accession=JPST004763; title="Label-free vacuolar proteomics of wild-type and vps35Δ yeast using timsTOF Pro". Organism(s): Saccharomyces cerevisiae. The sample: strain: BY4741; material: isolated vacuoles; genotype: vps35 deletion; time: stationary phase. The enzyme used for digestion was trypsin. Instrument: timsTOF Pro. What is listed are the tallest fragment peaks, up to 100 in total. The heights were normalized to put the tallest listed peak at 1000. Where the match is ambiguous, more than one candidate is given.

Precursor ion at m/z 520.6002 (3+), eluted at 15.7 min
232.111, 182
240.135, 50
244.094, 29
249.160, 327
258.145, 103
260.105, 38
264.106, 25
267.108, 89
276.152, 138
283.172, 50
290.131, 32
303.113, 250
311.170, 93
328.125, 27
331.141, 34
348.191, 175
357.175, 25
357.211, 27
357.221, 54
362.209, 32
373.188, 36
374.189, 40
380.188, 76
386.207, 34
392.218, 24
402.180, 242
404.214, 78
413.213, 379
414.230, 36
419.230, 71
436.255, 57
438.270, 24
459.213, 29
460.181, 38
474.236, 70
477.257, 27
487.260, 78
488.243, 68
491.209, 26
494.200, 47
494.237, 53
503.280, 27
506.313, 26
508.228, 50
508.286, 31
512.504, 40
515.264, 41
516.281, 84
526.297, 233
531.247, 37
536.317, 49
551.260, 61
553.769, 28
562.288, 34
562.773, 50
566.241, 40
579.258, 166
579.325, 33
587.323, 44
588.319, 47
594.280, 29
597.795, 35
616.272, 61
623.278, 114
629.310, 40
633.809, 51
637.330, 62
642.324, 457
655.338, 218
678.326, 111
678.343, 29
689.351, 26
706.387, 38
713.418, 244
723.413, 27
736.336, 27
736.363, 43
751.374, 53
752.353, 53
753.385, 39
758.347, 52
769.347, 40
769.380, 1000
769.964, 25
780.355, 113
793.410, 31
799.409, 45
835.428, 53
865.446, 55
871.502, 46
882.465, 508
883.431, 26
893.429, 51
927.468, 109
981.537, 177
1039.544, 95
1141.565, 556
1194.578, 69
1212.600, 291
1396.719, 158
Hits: {"YIAAC(+57.02)VINEIHEK": "secure, 99%"}
Mods: carbamidomethylation on C5 | Formula: C69H110N18O21S | Intensity explained: 67% | Bond coverage: 11 of 12 | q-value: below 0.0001 | Neutral mass: 1558.779 Da | Order not fixed by the main ion series: E12-K13
Fragment matches:
- 276.152: y(2)
- 413.213: y(3)
- 526.297: y(4)
- 655.338: y(5)
- 769.380: y(6)
- 882.465: y(7)
- 981.537: y(8)
- 1141.565: y(9)
- 1212.600: y(10)
- 642.324: y(11)(2+)
- 1396.719: y(12)
- 348.191: b(3)
- 419.230: b(4)
- 579.258: b(5)
- 678.326: b(6)
- 258.145: y(2)-18
- 508.286: y(4)-18
- 637.330: y(5)-18
- 751.374: y(6)-18
- 752.353: y(6)-17
- 865.446: y(7)-17
- 562.773: y(9)-17(2+)
- 597.795: y(10)-18(2+)
- 249.160: a(2)
- 551.260: a(5)
- 232.111: internal-C(+57.02)V-28
- 244.094: internal-NE
- 260.105: internal-C(+57.02)V
- 267.108: internal-HE
- 303.113: internal-AAC(+57.02)
- 331.141: internal-AC(+57.02)V
- 357.175: internal-INE
- 373.188: internal-C(+57.02)VI
- 402.180: internal-AAC(+57.02)V
- 494.237: internal-NEIH